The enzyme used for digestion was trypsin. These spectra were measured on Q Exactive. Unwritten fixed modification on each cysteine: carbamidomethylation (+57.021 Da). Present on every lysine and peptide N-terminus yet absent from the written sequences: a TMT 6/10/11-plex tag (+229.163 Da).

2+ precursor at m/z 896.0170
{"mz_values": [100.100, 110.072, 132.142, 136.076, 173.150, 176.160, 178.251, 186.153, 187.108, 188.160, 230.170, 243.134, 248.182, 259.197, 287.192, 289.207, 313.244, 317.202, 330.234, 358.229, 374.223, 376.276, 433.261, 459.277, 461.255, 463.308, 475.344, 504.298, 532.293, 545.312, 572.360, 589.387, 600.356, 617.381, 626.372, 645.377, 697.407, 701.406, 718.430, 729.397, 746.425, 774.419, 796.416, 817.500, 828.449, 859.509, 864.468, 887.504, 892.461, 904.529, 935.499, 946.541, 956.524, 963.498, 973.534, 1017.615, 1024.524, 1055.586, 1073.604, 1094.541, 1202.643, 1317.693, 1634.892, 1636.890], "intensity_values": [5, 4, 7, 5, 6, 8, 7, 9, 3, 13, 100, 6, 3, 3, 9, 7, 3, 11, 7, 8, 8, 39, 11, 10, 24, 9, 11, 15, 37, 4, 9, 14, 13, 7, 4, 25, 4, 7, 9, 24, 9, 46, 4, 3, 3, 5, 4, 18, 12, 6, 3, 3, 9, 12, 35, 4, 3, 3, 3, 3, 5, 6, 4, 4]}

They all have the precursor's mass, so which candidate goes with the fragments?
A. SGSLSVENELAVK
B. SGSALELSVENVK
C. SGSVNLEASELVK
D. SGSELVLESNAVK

The answer is B. The b and y ions that match come to 5 for A, 16 for B, 5 for C and 5 for D.

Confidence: high
Peak assignments:
- internal SV, 187.108
- tag ion, 230.170
- internal LE, 243.134
- a1, 289.207
- b1, 317.202
- b2, 374.223
- y1, 376.276
- a3, 433.261
- b3, 461.255
- y2, 475.344
- a4, 504.298
- b4, 532.293
- y3-NH3, 572.360
- y3, 589.387
- a5, 617.381
- b5, 645.377
- y4-NH3, 701.406
- y4, 718.430
- a6, 746.425
- b6, 774.419
- y5, 817.500
- a7, 859.509
- b7, 887.504
- y6, 904.529
- b8-H2O, 956.524
- y7, 1017.615
- b9-H2O, 1055.586
- b9, 1073.604
- b10, 1202.643